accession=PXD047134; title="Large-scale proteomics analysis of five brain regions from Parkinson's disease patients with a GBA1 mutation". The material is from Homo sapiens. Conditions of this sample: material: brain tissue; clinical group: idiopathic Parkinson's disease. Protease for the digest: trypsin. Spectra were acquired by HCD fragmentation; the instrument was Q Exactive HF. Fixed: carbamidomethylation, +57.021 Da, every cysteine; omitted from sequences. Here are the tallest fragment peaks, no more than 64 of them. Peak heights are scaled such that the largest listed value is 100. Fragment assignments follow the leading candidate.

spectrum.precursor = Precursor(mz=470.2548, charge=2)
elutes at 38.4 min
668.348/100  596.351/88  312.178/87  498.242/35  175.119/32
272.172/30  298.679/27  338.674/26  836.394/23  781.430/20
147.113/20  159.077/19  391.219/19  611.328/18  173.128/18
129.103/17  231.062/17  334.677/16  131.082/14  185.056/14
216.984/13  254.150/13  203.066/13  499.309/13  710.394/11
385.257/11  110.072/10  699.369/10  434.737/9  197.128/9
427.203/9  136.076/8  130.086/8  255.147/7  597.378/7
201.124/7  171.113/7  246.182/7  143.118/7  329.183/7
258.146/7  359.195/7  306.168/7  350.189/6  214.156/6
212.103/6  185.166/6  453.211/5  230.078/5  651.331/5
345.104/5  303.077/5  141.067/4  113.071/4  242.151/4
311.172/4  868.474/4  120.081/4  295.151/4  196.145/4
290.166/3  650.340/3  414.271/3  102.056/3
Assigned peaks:
y1+ +R: 175.119
y2+ +H: 312.178
y3+ +D: 427.203
y4+ +A: 498.242
y5+ +L: 611.328
y5++: 306.168
y6+ +G: 668.348
y6++: 334.677
y7+ +L: 781.430
y7++: 391.219
y8+ +S: 868.474
y8++: 434.737
b2+ +AS: 159.077
b4+ +LG: 329.183
y2-NH3+: 295.151
y6-H2O+: 650.340
y6-NH3+: 651.331
b2-H2O+: 141.067
b3-H2O+: 254.150
b4-H2O+: 311.172
a2+: 131.082
int(LG-CO): 143.118
int(LG): 171.113
int(SL-CO): 173.128
int(SL): 201.124
int(GLA): 242.151
int(SLG): 258.146
Imm-H: 110.072
Candidates:
* ASLGLADHR 0.99
Precursor error: +1.8 ppm
Explained intensity: 52%
Cleavages seen: 8 of 8
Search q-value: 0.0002
Species: Homo sapiens
Order not fixed by the main ion series: none
Likely co-fragmented peptide: DDNPNLPR [z=2] - b2+ 231.062, y2+ 272.172, b3+ 345.104, y3+ 385.257, y5+ 596.351, y6+ 710.394